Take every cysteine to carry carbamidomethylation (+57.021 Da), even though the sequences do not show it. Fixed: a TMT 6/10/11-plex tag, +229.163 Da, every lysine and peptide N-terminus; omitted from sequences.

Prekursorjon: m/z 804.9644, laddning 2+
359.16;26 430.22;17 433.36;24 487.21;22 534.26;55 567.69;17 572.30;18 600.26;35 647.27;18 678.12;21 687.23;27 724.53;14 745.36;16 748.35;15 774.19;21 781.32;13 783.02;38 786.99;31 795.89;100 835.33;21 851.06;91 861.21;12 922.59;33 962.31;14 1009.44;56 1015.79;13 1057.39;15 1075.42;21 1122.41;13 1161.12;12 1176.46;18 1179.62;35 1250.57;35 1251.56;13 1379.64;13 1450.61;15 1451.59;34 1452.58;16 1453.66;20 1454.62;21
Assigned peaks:
433.36 y2 +GK
534.26 y3 +T
647.27 y4 +I
748.35 y5 +T
835.33 y6 +S
922.59 y7 +S
1009.44 y8 +S
1122.41 y9 +L
1179.62 y10 +G
1250.57 y11 +A
359.16 b1 +E
430.22 b2 +A
487.21 b3 +G
600.26 b4 +L
687.23 b5 +S
774.19 b6 +S
861.21 b7 +S
962.31 b8 +T
1075.42 b9 +I
1176.46 b10 +T
1057.39 b9-H2O
572.30 a4
795.89 parent-H2O(2+)
1251.56 y11+i
Peptide call: EAGLSSSTITGK
P(correct): 99%
Modified residues: only the fixed ones
Calculated mass: 1607.9136 Da
Precursor mass error: +0.4 ppm
Matched intensity: 63%
Backbone bonds with an ion: 10 of 11
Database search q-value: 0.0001
Protein match: Calmodulin-regulated spectrin-associated protein 1 (Camsap1, A2AHC3)
Position in protein: 1188-1199
Measured neutral mass: 1607.914 Da

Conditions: Taxon: Mus musculus. Proteins were digested with trypsin. Note that fragmentation was by CID. Fragment masses are of low resolution, good to about 0.5 m/z.